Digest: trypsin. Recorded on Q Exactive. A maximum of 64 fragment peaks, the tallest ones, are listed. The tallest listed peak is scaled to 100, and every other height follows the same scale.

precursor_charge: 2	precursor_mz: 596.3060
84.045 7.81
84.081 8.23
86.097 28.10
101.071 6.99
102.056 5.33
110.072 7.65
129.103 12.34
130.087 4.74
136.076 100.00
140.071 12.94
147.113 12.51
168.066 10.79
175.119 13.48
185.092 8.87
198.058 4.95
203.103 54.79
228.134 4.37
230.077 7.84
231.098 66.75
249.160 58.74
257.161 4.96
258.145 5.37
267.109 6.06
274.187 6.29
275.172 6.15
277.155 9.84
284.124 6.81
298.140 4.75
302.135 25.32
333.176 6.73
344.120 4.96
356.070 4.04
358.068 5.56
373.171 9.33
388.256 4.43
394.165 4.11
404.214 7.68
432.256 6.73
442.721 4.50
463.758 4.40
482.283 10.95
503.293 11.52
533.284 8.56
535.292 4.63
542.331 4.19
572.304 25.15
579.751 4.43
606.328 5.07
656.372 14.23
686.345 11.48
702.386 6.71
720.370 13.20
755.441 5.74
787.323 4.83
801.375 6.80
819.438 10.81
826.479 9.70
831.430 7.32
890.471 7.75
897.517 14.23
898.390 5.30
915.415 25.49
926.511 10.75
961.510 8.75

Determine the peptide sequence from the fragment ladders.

The precursor sits at m/z 596.3060 with charge 2+, so the neutral mass is 1190.597 Da.

In the y series, reading runs from the C-terminus and begins at water plus a proton (19.018):
y1 147.113: +128.095 = K
y2 275.172: +128.059 = Q
y3 388.256: +113.084 = L/I
y4 535.292: +147.036 = M(+15.99)
y5 606.328: +71.036 = A
y6 720.370: +114.042 = N
y7 819.438: +99.068 = V
y8 890.471: +71.033 = A
y9 961.510: +71.039 = A
Spacing between the final y ion and MH+: 230.09 = a mass that would fit E + T, or M + V

b ladder, read from the N-terminal end, beginning with a proton (1.007):
b2 231.098: +230.091 = a mass that would fit E + T, or M + V
b3 302.135: +71.037 = A
b4 373.171: +71.036 = A

Result: [gap 230.091]AAVNAM(+15.99)LQK, incomplete where a mass is shown. Leu and Ile weigh the same, so both are written L.

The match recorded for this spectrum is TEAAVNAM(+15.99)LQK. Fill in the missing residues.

230.091 = TE (calculated 230.090)
Total: 1190.597 Da calculated, 1190.597 Da from the precursor.

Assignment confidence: 99%
What each peak is: 147.113: y_1, 275.172: y_2, 388.256: y_3, 535.292: y_4, 606.328: y_5, 720.370: y_6, 819.438: y_7, 890.471: y_8, 961.510: y_9, 231.098: b_2, 302.135: b_3, 373.171: b_4, 129.103: y_1-H2O, 130.087: y_1-NH3, 257.161: y_2-H2O, 258.145: y_2-NH3, 542.331: y_5-CH4SO, 656.372: y_6-CH4SO, 755.441: y_7-CH4SO, 826.479: y_8-CH4SO, 897.517: y_9-CH4SO, 284.124: b_3-H2O, 787.323: b_8-NH3, 203.103: a_2, 84.045: immonium E-H2O, 84.081: immonium K-NH3, 86.097: immonium L/I, 101.071: immonium Q, 102.056: immonium E